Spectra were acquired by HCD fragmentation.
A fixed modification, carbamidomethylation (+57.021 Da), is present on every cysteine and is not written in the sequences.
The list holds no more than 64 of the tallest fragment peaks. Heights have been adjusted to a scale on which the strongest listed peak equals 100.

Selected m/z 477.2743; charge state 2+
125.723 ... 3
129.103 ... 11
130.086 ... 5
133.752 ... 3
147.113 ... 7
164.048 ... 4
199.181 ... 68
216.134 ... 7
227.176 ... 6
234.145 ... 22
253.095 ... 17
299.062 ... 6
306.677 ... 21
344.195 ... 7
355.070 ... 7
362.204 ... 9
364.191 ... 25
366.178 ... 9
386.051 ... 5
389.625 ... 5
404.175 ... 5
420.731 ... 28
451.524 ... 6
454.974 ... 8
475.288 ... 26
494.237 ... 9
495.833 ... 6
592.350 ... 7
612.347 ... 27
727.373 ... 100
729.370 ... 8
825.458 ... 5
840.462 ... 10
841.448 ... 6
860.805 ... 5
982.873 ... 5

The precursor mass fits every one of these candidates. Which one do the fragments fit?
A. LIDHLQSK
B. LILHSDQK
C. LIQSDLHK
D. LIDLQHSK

Chosen: A (LIDHLQSK).

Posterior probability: 0.99
Labelled peaks:
ion	m/z
y1-18	129.103
y1-17	130.086
y1	147.113
a2	199.181
y2-18	216.134
b2	227.176
y2	234.145
DH internal	253.095
y5^2	306.677
y3-18	344.195
y3	362.204
y6^2	364.191
IDH internal	366.178
y7^2	420.731
y4	475.288
DHLQ internal	494.237
b5	592.350
y5	612.347
y6	727.373
y7	840.462